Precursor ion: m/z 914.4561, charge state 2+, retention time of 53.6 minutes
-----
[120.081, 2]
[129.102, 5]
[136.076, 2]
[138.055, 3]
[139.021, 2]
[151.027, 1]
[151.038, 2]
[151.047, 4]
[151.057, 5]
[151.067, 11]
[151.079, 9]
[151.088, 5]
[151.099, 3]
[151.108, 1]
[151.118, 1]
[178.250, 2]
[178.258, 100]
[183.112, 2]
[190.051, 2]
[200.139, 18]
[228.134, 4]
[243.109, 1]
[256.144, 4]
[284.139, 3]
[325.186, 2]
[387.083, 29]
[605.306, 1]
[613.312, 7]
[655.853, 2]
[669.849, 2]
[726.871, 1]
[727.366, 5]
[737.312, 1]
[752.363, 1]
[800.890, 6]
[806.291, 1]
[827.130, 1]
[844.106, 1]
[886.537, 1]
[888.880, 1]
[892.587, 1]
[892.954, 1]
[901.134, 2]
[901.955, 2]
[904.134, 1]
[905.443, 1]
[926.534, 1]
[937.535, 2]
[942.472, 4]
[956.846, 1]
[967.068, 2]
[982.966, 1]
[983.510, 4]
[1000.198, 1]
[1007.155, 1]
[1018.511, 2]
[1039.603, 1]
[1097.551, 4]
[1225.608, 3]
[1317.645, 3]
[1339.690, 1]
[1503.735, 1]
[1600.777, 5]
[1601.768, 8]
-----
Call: NLPWGYKHTLNQIDE - 0.90
PTMs: none; Matched intensity: 17%; Bonds covered: 5 of 14; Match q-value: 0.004; Source protein: Alpha-2-HS-glycoprotein (AHSG, P02765); Location: 51-65; Residues the ladder does not order: N1-L2, G5-T9, L10-Q12, I13-E15
What each peak is: 136.076 is imm(Y); 200.139 is a2; 228.134 is b2; 325.186 is b3; 726.871 is b12^2; 752.363 is y12^2; 800.890 is y13^2; 905.443 is p-H2O^2; 1097.551 is b9; 1317.645 is y11; 1600.777 is y13; 1601.768 is y13 M+1

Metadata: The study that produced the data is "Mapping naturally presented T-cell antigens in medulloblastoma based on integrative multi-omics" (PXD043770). The sample was prepared from Homo sapiens. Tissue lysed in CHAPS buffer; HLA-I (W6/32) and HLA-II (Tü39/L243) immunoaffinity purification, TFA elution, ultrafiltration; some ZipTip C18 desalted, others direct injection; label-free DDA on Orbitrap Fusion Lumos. The peptides went into the measurement without being digested by a protease. Acquired on Orbitrap Fusion Lumos with HCD.